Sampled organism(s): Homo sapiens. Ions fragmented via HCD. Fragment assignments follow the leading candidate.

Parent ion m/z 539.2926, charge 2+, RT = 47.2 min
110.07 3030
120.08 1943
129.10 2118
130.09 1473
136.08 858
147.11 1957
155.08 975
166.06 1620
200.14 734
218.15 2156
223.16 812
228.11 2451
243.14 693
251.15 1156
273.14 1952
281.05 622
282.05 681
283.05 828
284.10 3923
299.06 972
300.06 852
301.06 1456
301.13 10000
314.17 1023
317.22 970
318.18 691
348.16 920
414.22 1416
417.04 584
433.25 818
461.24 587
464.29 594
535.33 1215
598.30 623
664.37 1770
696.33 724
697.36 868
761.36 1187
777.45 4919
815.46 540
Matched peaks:
| m/z | ion |
|---|---|
| 147.11 | y(1) |
| 218.15 | y(2) |
| 317.22 | y(3) |
| 464.29 | y(4) |
| 535.33 | y(5) |
| 664.37 | y(6) |
| 777.45 | y(7) |
| 301.13 | b(2) |
| 414.22 | b(3) |
| 761.36 | b(6) |
| 129.10 | y(1)-H2O |
| 130.09 | y(1)-NH3 |
| 200.14 | y(2)-H2O |
| 273.14 | a(2) |
| 223.16 | int HL-CO |
| 243.14 | int LE |
| 251.15 | int HL |
| 314.17 | int LEA |
| 318.18 | int AFV |
| 348.16 | int EAF |
| 461.24 | int LEAF |
| 110.07 | Imm-H |
| 120.08 | Imm-F |
| 136.08 | Imm-Y |
Possible identities:
#1 YHLEAFVAK 99%
Modified residues: none | Formula: C52H76N12O13 | Bonds covered: 7 of 8 | From protein: Replication factor C subunit 3 (RFC3, P40938) | Location: 330-338 | Taxon: Homo sapiens | Measured neutral mass: 1076.571 Da | Residues whose order the peaks leave open: Y1-H2